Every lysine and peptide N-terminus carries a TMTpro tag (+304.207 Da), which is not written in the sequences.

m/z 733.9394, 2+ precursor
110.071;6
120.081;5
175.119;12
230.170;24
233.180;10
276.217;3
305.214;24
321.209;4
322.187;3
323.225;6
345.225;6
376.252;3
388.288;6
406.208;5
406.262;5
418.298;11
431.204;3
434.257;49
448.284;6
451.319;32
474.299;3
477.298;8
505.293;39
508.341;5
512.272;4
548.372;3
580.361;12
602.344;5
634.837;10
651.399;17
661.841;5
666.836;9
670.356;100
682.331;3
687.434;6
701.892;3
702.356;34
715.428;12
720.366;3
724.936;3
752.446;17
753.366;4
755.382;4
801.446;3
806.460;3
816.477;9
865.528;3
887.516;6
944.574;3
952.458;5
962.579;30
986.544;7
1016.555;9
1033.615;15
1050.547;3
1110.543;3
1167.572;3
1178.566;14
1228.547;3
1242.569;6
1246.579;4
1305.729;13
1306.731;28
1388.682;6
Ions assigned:
- 305.214: whole tag
- 406.262: a(1)
- 434.257: b(1)
- 451.319: y(1)
- 477.298: a(2)
- 505.293: b(2)
- 512.272: int(PLTAE)
- 580.361: y(2)
- 602.344: b(3)
- 651.399: y(3)
- 687.434: a(4)
- 715.428: b(4)
- 724.936: precursor-H2O(2+)
- 752.446: y(4)
- 816.477: b(5)
- 865.528: y(5)
- 887.516: b(6)
- 944.574: y(6)-H2O
- 962.579: y(6)
- 1016.555: b(7)
- 1033.615: y(7)
Candidate peptides:
  EAPLTAEK - 99%
Modifications: only the fixed ones; Molecular formula: C53[13C]14H113N11[15N]4O20; Precursor error: +0.3 ppm; Share of listed intensity explained: 43%; Bond coverage: 7 of 7; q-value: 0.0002; Protein: Zinc finger FYVE domain-containing protein 26 (Zfyve26, Q5DU37); Taxon: Mus musculus; Measured neutral mass: 1465.864 Da; Order not fixed by the main ion series: none

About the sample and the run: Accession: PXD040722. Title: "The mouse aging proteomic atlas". The sample was taken from Mus musculus. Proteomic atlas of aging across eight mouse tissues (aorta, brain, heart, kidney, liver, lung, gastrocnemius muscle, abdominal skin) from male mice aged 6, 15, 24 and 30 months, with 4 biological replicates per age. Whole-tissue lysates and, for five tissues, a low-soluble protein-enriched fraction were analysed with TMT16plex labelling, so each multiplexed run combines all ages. Digested with trypsin. The experiment used Orbitrap Fusion Lumos as its mass spectrometer.